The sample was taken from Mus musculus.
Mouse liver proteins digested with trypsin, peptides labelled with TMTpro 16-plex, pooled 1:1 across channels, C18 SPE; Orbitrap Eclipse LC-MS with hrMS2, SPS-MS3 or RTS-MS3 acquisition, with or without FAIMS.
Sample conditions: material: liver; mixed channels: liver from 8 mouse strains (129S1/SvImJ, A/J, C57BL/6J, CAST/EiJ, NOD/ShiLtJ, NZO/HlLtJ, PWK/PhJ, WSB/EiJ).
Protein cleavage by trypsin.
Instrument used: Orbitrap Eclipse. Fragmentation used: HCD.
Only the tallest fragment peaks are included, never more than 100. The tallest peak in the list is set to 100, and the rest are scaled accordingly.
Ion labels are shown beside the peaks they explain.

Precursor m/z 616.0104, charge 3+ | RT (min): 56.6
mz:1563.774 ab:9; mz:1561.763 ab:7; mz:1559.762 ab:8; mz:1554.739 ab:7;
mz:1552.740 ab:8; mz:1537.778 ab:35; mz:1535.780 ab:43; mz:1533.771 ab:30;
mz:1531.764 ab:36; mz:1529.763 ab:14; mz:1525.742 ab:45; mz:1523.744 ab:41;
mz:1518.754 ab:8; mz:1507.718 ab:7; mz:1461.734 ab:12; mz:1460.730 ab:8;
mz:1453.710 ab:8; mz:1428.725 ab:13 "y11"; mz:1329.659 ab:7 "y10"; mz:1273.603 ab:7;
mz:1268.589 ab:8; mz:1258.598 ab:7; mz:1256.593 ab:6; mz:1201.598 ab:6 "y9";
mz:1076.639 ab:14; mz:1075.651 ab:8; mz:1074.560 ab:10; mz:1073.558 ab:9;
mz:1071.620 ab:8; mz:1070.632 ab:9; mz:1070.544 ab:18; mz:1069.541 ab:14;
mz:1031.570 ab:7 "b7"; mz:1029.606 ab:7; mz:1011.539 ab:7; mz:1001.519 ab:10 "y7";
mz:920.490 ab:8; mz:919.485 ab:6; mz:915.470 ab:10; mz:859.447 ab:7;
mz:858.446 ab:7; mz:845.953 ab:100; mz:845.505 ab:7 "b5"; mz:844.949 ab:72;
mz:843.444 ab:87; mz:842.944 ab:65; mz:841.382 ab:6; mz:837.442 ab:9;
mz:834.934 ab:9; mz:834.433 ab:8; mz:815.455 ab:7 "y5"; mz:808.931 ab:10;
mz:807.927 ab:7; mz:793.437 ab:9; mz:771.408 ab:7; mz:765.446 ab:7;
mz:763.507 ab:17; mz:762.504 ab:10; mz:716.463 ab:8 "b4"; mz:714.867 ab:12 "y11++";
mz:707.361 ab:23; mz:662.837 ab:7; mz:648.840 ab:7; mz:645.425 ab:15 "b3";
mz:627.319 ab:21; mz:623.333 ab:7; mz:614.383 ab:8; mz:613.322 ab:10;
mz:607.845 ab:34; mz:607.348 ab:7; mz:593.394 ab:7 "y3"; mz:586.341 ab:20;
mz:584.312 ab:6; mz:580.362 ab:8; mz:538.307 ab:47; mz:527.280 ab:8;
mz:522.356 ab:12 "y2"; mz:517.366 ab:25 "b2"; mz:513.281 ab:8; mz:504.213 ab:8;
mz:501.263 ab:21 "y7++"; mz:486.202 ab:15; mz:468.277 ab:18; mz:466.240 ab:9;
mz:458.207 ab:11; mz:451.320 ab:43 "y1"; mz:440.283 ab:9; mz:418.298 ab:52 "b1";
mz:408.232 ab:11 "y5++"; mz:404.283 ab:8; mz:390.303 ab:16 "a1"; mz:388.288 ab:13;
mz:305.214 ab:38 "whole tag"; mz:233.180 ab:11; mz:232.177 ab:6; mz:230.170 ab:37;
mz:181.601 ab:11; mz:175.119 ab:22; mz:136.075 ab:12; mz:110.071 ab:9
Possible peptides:
* (tmtpro)-IVQAEGEAEAAK(tmtpro) and a sodium ion in place of a proton (+21.982 Da), position not fixed by the fragments (0.90)
Source protein: Prohibitin-2 (Phb2, O35129) | Position in protein: 225-236